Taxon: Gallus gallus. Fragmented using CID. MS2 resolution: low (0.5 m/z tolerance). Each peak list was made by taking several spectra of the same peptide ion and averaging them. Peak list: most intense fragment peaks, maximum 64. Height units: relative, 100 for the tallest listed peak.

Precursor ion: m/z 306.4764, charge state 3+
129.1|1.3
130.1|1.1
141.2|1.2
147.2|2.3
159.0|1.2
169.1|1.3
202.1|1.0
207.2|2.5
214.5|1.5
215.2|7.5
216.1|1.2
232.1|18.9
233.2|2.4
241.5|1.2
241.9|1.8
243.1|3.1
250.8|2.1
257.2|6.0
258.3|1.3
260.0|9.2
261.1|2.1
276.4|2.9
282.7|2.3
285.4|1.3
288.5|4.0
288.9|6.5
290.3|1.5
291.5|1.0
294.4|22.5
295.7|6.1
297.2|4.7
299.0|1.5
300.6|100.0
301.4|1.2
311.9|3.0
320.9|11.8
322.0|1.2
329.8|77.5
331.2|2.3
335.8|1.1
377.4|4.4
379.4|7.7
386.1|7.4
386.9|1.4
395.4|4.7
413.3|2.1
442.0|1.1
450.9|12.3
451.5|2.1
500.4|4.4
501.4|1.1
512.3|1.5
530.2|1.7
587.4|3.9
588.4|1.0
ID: C(cam)VASSHEK
Reliability: 99%
Not ruled out: none found
Modified residues: carbamidomethylation on C1
Calculated mass: 916.4073 Da
Explained intensity: 72%
Protein match: Ovotransferrin (P02789)
Position in protein: 532-539
Protein's organism: Gallus gallus
Order not shown by the fragments: none
Identified fragments:
129.1|1.3 (?)
130.1|1.1 (?)
141.2|1.2 (?)
147.2|2.3 (y1+)
159.0|1.2 (?)
169.1|1.3 (?)
202.1|1.0 (?)
207.2|2.5 (?)
214.5|1.5 (?)
215.2|7.5 (?)
216.1|1.2 (?)
232.1|18.9 (a2+)
233.2|2.4 (?)
241.5|1.2 (?)
241.9|1.8 (?)
243.1|3.1 (?)
250.8|2.1 (y4++)
257.2|6.0 (?)
258.3|1.3 (?)
260.0|9.2 (b2+)
261.1|2.1 (?)
276.4|2.9 (y2+)
282.7|2.3 (?)
285.4|1.3 (?)
288.5|4.0 (?)
288.9|6.5 (?)
290.3|1.5 (?)
291.5|1.0 (?)
294.4|22.5 (y5++)
295.7|6.1 (?)
297.2|4.7 (?)
299.0|1.5 (?)
300.6|100.0 (precursor-H2O+++)
301.4|1.2 (?)
311.9|3.0 (?)
320.9|11.8 (y6-H2O++)
322.0|1.2 (?)
329.8|77.5 (y6++)
331.2|2.3 (b3+)
335.8|1.1 (?)
377.4|4.4 (?)
379.4|7.7 (y7++)
386.1|7.4 (?)
386.9|1.4 (?)
395.4|4.7 (y3-H2O+)
413.3|2.1 (y3+)
442.0|1.1 (?)
450.9|12.3 (?)
451.5|2.1 (?)
500.4|4.4 (y4+)
501.4|1.1 (y4+ isotope)
512.3|1.5 (?)
530.2|1.7 (?)
587.4|3.9 (y5+)
588.4|1.0 (y5+ isotope)